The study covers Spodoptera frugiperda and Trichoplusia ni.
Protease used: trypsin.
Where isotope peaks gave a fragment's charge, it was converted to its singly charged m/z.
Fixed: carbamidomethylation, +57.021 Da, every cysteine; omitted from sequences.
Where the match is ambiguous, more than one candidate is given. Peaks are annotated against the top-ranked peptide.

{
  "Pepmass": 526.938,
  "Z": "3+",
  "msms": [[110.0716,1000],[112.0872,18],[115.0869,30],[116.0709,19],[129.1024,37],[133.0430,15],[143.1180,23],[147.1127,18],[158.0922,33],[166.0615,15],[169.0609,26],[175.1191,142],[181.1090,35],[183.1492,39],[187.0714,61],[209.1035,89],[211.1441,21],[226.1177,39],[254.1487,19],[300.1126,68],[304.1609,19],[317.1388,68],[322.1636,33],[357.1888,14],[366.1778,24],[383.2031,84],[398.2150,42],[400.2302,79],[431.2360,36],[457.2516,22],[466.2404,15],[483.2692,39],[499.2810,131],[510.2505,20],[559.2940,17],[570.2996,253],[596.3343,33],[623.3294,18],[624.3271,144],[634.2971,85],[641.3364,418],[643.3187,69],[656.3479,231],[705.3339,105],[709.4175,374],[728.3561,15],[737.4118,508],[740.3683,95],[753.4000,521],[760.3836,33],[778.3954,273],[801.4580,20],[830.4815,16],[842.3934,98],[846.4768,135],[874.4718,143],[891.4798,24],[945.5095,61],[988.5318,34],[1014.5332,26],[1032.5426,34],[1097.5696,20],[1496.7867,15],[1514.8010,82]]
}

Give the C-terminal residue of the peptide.
The residue is arginine (R).

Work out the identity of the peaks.
175.12 (y1 +R), 400.23 (y3 +PQ), 634.30 (y5 +SM[+15.9949]), 705.33 (y6 +A), 842.39 (y7 +H), 317.14 (b2 +CR), 624.33 (b5 +PLP), 737.41 (b6 +L), 874.47 (b7 +H), 945.51 (b8 +A), 1032.54 (b9 +S), 158.09 (y1-NH3), 383.20 (y3-NH3), 483.27 (y4-CH4SO), 570.30 (y5-CH4SO), 641.34 (y6-CH4SO), 778.40 (y7-CH4SO), 891.48 (y8-CH4SO), 988.53 (y9-CH4SO), 623.33 (y11-NH3^2), 300.11 (b2-NH3), 510.25 (b4-NH3), 1014.53 (b9-H2O), 133.04 (a1), 596.33 (a5), 709.42 (a6), 846.48 (a7), 181.11 (int HA-CO), 183.15 (int PL-CO), 209.10 (int HA), 211.14 (int PL), 226.12 (int PQ), 110.07 (Imm-H), 112.09 (Imm-R-NH3)

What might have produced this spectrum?
CRPLPLHASM[+15.9949]PQR (very high)

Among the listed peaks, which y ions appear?
y1, y3, y5, y6 and y7.